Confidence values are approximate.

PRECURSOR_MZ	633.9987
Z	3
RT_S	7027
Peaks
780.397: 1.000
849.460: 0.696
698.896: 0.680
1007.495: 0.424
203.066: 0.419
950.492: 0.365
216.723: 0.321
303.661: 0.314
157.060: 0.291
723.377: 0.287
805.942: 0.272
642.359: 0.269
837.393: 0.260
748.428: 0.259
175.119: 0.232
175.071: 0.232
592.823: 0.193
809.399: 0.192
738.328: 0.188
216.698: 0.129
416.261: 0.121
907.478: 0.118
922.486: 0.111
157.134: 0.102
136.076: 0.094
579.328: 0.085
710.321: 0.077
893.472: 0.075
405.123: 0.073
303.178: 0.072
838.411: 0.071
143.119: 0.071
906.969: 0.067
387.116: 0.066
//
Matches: unknown

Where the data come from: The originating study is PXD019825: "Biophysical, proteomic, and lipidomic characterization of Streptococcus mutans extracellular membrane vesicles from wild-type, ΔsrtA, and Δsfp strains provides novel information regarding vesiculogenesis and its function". The specimen is from Streptococcus mutans serotype C. The sample: material: cytoplasmic membrane; medium: Terleckyj defined medium; genotype: wild type. Digested with trypsin. Instrument: Q Exactive HF.